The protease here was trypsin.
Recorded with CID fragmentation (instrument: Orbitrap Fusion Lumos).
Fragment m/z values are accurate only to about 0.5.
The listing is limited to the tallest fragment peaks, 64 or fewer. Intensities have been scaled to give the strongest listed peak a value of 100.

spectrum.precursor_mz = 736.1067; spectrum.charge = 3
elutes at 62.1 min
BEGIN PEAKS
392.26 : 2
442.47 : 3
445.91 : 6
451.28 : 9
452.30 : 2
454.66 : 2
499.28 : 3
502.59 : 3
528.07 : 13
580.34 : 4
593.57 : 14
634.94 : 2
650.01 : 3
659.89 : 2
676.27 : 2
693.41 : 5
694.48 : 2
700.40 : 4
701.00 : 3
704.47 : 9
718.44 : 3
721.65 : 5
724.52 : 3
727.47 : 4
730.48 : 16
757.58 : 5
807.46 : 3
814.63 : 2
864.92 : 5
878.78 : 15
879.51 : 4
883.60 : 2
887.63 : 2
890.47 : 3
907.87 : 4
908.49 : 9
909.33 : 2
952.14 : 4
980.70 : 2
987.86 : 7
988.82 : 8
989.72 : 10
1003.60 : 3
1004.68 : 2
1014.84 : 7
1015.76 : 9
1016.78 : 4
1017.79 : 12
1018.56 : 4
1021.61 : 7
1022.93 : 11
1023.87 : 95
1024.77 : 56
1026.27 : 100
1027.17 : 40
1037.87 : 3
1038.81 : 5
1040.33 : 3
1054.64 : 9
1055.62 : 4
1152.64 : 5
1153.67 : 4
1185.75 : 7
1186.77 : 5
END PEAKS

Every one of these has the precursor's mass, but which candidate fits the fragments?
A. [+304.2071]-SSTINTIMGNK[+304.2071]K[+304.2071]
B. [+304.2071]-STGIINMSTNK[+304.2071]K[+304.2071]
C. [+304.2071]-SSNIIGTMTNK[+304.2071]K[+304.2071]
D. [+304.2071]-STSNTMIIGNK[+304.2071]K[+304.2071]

Final answer: A, [+304.2071]-SSTINTIMGNK[+304.2071]K[+304.2071]. Looking at matched b and y ions, we get 21 for A, 11 for B, 11 for C and 12 for D.

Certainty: 99%
Fragment matches: 392.26 b1, 451.28 y1, 452.30 y1 isotope, 528.07 y4 2+, 580.34 b3, 593.57 y5 2+, 650.01 y6 2+, 693.41 b4, 694.48 b4 isotope, 700.40 y7 2+, 730.48 prec-H2O 3+, 757.58 y8 2+, 807.46 b5, 878.78 b11 2+, 883.60 y2, 890.47 b6-H2O, 908.49 b6, 909.33 b6 isotope, 1003.60 b7-H2O, 1021.61 b7, 1054.64 y4, 1055.62 y4 isotope, 1152.64 b8, 1153.67 b8 isotope, 1185.75 y5, 1186.77 y5 isotope